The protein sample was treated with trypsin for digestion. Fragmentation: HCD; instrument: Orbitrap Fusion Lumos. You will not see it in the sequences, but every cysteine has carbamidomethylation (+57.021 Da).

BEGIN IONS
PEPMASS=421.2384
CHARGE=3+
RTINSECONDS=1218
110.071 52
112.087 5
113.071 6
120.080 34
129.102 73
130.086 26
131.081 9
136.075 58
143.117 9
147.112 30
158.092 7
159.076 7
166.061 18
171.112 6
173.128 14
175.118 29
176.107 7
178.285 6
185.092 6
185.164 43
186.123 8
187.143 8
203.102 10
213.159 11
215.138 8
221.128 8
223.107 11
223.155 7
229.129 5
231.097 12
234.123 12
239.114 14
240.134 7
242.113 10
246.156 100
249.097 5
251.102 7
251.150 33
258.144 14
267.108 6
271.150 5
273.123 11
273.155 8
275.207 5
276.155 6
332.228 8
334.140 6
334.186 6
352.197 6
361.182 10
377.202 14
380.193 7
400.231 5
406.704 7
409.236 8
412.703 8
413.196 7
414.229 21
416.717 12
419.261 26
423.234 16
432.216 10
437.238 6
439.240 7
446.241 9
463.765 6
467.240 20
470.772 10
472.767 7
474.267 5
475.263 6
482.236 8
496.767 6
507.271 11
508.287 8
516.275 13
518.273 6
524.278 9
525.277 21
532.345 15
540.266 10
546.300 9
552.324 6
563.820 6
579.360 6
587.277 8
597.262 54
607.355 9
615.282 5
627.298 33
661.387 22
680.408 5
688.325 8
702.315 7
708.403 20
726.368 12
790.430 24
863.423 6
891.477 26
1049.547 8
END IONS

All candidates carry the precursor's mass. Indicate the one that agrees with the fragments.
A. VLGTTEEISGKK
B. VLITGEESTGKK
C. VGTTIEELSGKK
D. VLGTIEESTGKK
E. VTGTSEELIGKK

A
Ion types: b and y; matched: 13 for A, 6 for B, 8 for C, 9 for D and 4 for E.

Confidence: 99%
Peak labels:
129.102 → y1-H2O
185.164 → a2
147.112 → y1
130.086 → y1-NH3
891.477 → y8
419.261 → y4
790.430 → y7
661.387 → y6
525.277 → y10++
532.345 → y5
258.144 → internal ISG
516.275 → y10-H2O++
213.159 → b2
446.241 → y8++
332.228 → y3
1049.547 → y10
273.155 → internal SGK
240.134 → internal ISG-H2O
496.767 → y9++
437.238 → y8-H2O++
275.207 → y2